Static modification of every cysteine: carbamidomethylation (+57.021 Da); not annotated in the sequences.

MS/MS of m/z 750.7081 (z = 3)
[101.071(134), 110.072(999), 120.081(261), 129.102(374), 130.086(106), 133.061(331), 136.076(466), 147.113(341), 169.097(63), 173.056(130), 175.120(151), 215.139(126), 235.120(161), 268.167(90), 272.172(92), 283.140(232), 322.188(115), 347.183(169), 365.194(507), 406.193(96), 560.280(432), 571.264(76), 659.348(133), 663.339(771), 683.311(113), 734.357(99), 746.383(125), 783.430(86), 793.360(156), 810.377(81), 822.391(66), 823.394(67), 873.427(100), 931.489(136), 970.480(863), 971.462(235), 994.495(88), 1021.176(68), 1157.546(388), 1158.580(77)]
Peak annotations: [(110.072, "imm(H)"), (120.081, "imm(F)"), (129.102, "y1-H2O"), (130.086, "y1-NH3"), (147.113, "y1"), (169.097, "internal PA"), (235.120, "internal HP"), (347.183, "b3-H2O"), (365.194, "b3"), (663.339, "y6"), (746.383, "y7-CH4SO"), (793.360, "y7-NH3"), (810.377, "y7"), (994.495, "y9"), (1157.546, "b10")]
Possible identities:
#1 LNHPAPHFNEVALM(ox)PNGTFK - 0.90
Modified residues: oxidation on M14
Formula: C102H152N28O28S
Monoisotopic mass: 2249.1052 Da
Intensity explained: 50%
Cleavages seen: 6 of 19
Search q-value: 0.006
From protein: thioredoxin-dependent peroxiredoxin (Tb09.160.4250, Q38EX8)
Position in protein: 8-27
Species: Trypanosoma brucei
Measured neutral mass: 2249.102 Da

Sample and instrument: In terms of species, the sample is from Trypanosoma brucei. Cleaved with trypsin. Data acquired on Q Exactive. Peaks come from MaxQuant's processed lists, in which most multiply charged fragments are given as 1+.